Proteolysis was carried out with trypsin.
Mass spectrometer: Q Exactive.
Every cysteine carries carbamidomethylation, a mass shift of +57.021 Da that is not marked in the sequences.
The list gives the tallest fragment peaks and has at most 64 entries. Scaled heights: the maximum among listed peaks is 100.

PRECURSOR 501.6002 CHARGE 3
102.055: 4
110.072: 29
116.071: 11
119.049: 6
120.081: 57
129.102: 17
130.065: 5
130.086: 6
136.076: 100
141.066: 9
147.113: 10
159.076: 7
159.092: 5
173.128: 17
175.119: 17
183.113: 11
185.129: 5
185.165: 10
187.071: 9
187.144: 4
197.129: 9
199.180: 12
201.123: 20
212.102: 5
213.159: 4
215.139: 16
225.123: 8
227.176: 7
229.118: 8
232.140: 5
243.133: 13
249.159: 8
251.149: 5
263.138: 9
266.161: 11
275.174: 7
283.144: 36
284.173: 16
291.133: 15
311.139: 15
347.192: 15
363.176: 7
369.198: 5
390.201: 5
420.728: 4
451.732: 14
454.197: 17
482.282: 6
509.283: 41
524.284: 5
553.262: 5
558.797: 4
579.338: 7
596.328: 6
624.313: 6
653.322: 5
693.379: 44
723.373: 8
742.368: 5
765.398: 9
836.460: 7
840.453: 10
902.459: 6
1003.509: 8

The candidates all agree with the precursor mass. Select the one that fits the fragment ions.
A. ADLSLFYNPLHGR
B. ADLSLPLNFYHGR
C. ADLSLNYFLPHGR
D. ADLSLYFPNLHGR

D. Counting the matched b and y ions gives 10 for A, 6 for B, 7 for C and 12 for D.

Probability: 0.90
Fragment ions:
110.072	immonium H
120.081	immonium F
136.076	immonium Y
159.076	a2
175.119	y1
187.071	b2
232.140	y2
347.192	y6++
369.198	y3
420.728	y7++
482.282	y4
558.797	y9++
596.328	y5
693.379	y6
840.453	y7
1003.509	y8